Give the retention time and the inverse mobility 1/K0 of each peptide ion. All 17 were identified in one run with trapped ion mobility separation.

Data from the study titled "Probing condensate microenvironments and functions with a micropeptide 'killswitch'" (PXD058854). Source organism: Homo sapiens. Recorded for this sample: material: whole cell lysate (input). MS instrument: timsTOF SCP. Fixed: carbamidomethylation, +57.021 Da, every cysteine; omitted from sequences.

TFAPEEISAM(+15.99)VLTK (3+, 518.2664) RT 42.8 min; 1/K0 = 0.824
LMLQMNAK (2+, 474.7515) RT 28.3 min; 1/K0 = 0.818
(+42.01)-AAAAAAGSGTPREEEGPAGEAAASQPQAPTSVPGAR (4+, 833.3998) RT 29.1 min; 1/K0 = 1.065
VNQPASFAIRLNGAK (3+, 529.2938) RT 32.0 min; 1/K0 = 0.828
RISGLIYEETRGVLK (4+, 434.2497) RT 35.4 min; 1/K0 = 0.744
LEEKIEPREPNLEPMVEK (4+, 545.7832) RT 30.8 min; 1/K0 = 0.893
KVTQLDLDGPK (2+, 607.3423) RT 21.9 min; 1/K0 = 0.920
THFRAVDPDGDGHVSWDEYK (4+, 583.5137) RT 27.6 min; 1/K0 = 0.874
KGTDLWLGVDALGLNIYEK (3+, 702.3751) RT 55.9 min; 1/K0 = 0.887
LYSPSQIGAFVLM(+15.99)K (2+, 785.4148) RT 48.5 min; 1/K0 = 1.044
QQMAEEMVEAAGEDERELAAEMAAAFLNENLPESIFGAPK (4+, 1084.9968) RT 64.0 min; 1/K0 = 1.278
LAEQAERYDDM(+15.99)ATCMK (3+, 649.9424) RT 25.8 min; 1/K0 = 0.895
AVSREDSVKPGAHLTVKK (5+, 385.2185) RT 13.0 min; 1/K0 = 0.728
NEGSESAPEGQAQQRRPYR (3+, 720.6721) RT 11.6 min; 1/K0 = 0.885
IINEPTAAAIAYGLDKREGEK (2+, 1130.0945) RT 35.7 min; 1/K0 = 1.417
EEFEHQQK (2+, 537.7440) RT 10.8 min; 1/K0 = 0.850
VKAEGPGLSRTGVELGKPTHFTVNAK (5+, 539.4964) RT 27.5 min; 1/K0 = 0.899